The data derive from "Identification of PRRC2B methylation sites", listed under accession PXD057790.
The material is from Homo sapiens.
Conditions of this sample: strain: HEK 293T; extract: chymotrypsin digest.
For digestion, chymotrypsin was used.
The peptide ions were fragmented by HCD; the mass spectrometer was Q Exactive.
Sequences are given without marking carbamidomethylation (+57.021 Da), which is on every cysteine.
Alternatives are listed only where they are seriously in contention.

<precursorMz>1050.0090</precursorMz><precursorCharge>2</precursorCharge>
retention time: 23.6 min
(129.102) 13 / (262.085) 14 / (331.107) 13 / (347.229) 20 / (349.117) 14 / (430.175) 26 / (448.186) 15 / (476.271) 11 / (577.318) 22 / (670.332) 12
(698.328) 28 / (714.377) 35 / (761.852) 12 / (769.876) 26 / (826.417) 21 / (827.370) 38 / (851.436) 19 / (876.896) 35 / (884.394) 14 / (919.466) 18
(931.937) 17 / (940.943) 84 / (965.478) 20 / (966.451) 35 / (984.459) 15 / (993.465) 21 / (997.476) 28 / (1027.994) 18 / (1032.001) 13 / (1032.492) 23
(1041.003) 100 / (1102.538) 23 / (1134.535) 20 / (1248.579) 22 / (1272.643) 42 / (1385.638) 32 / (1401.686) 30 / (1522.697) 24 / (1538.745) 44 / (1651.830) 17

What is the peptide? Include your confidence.
TCSVLHEGLHNHHTEKSL (confidence 99%)

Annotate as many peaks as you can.
262.085: b2+, 331.107: b3-H2O+, 347.229: y3+, 349.117: b3+, 430.175: b4-H2O+, 448.186: b4+, 476.271: y4+, 577.318: y5+, 670.332: a6+, 698.328: b6+, 714.377: y6+, 761.852: b13++, 769.876: y13++, 826.417: y14++, 827.370: b7+, 851.436: y7+, 876.896: b15++, 884.394: b8+, 919.466: y16++, 931.937: b16-H2O++, 940.943: b16++, 965.478: y8+, 984.459: b17++, 997.476: b9+, 1041.003: precursor-H2O++, 1102.538: y9+, 1134.535: b10+, 1248.579: b11+, 1272.643: y11+, 1385.638: b12+, 1401.686: y12+, 1522.697: b13+, 1538.745: y13+, 1651.830: y14+

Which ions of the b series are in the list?
b2, b3, b4, b6, b7, b8, b9, b10, b11, b12, b13, b15, b16 and b17.

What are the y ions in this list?
y3, y4, y5, y6, y7, y8, y9, y11, y12, y13, y14 and y16.

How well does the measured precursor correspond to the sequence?
Theoretical m/z 1050.0080; mass error +1.0 ppm.